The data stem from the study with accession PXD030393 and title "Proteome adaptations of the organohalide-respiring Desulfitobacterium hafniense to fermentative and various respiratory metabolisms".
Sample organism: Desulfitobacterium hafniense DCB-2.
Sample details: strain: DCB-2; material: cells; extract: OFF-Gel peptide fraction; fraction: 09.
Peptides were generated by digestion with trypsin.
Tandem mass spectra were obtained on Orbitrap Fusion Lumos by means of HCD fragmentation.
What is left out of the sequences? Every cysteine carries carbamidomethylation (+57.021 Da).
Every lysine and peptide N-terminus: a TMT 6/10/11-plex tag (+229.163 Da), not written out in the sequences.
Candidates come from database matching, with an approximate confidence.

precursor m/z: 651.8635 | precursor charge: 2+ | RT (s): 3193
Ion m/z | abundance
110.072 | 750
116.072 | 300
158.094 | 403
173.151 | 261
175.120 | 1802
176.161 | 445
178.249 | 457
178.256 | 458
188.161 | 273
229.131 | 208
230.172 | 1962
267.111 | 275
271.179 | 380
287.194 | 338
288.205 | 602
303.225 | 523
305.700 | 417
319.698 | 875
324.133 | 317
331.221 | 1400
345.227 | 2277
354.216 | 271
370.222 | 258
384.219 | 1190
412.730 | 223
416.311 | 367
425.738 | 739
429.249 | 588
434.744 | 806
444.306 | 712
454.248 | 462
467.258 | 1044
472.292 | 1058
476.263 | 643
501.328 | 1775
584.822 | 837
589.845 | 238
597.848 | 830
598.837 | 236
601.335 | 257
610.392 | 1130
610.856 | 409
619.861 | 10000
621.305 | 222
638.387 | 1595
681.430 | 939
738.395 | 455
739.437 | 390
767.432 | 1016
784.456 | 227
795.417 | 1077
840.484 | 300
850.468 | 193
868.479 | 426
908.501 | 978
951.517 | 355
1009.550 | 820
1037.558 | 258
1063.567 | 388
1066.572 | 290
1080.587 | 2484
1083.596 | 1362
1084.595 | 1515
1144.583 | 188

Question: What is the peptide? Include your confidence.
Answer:
- TLGHETM(+15.99)LR (99%)

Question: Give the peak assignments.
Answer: 110.072 = imm(H) | 158.094 = y1-NH3 | 175.120 = y1 | 230.172 = cleaved tag | 271.179 = y2-NH3 | 288.205 = y2 | 303.225 = a1 | 319.698 = b4^2 | 324.133 = internal GHE | 331.221 = b1 | 384.219 = b5^2 | 416.311 = a2 | 425.738 = b6-H2O^2 | 434.744 = b6^2 | 444.306 = b2 | 472.292 = y4-CH4SO | 501.328 = b3 | 601.335 = y5-CH4SO | 610.392 = a4 | 619.861 = p-CH4SO^2 | 638.387 = b4 | 738.395 = y6-CH4SO | 739.437 = a5 | 767.432 = b5 | 795.417 = y7-CH4SO | 840.484 = a6 | 850.468 = b6-H2O | 868.479 = b6 | 908.501 = y8-CH4SO | 951.517 = b7-CH4SO

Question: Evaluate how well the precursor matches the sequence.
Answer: Computed m/z 651.8555, giving +12.3 ppm error.

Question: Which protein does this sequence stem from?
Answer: Peptidase M24 (Dhaf_2855, B8FXF9), residues 180 to 188.

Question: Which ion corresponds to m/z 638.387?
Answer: m/z 638.387 is identified as b4, representing the first 4 residues (TLGH), charge 1+.